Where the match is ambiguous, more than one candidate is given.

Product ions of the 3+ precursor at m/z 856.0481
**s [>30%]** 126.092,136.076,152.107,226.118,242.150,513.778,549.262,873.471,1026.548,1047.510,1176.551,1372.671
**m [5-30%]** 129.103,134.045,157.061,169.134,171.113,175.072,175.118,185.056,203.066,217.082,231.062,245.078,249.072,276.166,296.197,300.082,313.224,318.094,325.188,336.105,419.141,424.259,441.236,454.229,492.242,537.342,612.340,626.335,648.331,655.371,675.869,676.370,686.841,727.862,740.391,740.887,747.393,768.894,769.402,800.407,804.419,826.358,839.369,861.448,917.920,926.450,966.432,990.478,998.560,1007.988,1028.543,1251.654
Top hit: RFHTLSGGK[Acetyl]PQVEGAEDYTDSDD
Certainty: 85%
Modified residues: acetylation on K9; Backbone bonds with an ion: 13 of 22; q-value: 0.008; Protein's organism: Escherichia coli
Matched peaks: b9 = 1026.548, immonium K(ac)-NH3 = 126.092, b9++ = 513.778, immonium Y = 136.076, y2 = 249.072, b11++ = 626.335, internal PQVE = 454.229, a9 = 998.560, b17++ = 926.450, y1 = 134.045, b5 = 655.371, internal GK[Acetyl]P = 325.188, b13++ 13C = 740.887, b12++ 13C = 676.370, b13++ = 740.391, b12++ = 675.869, y3 = 336.105, b18++ = 1007.988, b14++ 13C = 769.402, b3 = 441.236, y3-H2O = 318.094, y2-H2O = 231.062, internal TDSD = 419.141, b15++ = 804.419, b11 = 1251.654, b14++ = 768.894

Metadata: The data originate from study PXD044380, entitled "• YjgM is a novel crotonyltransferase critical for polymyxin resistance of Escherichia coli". The sample material stems from Escherichia coli. Recorded for this sample: material: whole-cell protein; genotype: wild type; extract: crotonyl-lysine peptide enrichment. The protein sample was treated with trypsin for digestion. Precursors were fragmented using HCD; instrument: Q Exactive.